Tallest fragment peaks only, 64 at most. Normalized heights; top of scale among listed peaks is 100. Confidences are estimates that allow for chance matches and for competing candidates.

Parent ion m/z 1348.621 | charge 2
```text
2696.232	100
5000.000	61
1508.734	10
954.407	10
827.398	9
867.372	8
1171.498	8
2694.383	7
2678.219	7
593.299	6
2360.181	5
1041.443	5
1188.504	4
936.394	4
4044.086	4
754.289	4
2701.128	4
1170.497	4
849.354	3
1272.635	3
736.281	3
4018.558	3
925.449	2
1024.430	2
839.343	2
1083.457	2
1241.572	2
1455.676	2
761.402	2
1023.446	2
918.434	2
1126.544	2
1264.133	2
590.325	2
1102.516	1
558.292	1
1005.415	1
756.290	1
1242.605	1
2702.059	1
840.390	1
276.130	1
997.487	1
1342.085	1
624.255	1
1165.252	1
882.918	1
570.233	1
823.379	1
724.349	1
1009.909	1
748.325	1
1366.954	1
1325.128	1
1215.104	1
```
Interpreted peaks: {"y5": 593.299, "y7": 827.398, "y9": 997.487, "y10": 1126.544, "y11": 1241.572, "y14": 1508.734, "b6": 754.289, "b7": 867.372, "b8": 954.407, "b9": 1041.443, "b10": 1188.504, "b13": 1455.676, "b6-18": 736.281, "b7-18": 849.354, "b8-18": 936.394, "b9-18": 1023.446, "b9-17": 1024.430, "b10-18": 1170.497, "b10-17": 1171.498, "parent": 2696.232}
Putative peptide: SMFQEMLSSFPGIDEAVSFSEVMK (prob. 90%)
Elemental formula: C119H182N26O39S3 | Monoisotopic mass: 2695.2220 Da | Share of listed intensity explained: 59% | Cleavages seen: 10 of 23 | Measured neutral mass: 2695.227 Da | Order taken from the database: S1-M6, P11-I13, A16-V17, S18-F19, S20-K24

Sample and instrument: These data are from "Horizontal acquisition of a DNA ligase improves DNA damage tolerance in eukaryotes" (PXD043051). Species: Adineta vaga. Sample conditions: material: whole animal soluble protein extract. The enzyme used for digestion was trypsin. Spectra from timsTOF Pro.